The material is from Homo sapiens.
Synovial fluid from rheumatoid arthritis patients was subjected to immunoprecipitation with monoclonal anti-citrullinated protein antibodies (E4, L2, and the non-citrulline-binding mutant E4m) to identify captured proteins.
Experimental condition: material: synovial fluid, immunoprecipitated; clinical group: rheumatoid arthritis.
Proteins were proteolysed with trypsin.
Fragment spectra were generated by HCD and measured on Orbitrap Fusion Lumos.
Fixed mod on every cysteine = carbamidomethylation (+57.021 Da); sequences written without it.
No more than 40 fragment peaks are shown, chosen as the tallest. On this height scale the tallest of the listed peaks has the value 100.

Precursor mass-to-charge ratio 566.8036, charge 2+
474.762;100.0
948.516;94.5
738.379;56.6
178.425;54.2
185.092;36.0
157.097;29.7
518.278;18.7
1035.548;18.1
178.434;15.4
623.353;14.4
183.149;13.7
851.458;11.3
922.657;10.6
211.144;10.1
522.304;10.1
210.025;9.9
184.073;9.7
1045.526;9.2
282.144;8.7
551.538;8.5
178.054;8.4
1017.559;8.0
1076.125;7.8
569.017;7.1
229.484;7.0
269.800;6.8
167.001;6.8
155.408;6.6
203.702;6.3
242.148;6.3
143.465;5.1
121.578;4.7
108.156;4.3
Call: PSPIDTVFTR
Conf.: 99%
Modifications: none
Formula: C51H81N13O16
Calculated monoisotopic mass: 1131.5924 Da
Explained intensity: 68%
Cleavages seen: 6 of 9
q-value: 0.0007
From protein: Proteoglycan 4 (PRG4, Q92954)
Taxon: Homo sapiens
Observed mass: 1131.593 Da
Order not fixed by the main ion series: V7-R10
Peak labels: y8++ (474.762) | y8 (948.516) | y6 (738.379) | b2 (185.092) | a2 (157.097) | y9++ (518.278) | y9 (1035.548) | y5 (623.353) | internal PI-CO (183.149) | y7 (851.458) | internal PI (211.144) | y4 (522.304) | b3 (282.144)